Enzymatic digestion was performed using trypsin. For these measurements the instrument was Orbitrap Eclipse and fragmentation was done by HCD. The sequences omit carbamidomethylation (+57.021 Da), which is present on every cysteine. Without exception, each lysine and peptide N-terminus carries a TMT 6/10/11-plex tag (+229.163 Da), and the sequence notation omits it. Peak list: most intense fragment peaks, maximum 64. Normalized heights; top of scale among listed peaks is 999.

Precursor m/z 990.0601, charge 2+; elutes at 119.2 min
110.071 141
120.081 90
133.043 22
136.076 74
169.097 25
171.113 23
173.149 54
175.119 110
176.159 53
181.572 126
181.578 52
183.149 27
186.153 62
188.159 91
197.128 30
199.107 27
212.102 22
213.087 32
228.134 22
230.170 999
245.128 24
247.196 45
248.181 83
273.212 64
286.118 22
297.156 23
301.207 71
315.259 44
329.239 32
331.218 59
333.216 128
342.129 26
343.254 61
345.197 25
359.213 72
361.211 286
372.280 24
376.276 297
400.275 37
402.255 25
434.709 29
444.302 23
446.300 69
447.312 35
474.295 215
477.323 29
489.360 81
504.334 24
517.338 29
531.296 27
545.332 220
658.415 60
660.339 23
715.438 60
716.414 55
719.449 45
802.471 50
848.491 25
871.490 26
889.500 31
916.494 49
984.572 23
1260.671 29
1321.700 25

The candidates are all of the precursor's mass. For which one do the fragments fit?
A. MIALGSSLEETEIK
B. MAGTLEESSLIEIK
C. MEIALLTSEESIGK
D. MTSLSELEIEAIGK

Best fit: A
Matched b and y ion counts: 13 for A, 3 for B, 2 for C and 2 for D.

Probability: 99%
Annotation: 376.276: y1 | 489.360: y2 | 719.449: y4 | 848.491: y5 | 1321.700: y10 | 361.211: b1 | 474.295: b2 | 545.332: b3 | 658.415: b4 | 715.438: b5 | 802.471: b6 | 889.500: b7 | 1260.671: b10 | 871.490: b7-H2O | 984.572: b8-H2O | 333.216: a1 | 446.300: a2 | 517.338: a3 | 230.170: cleaved tag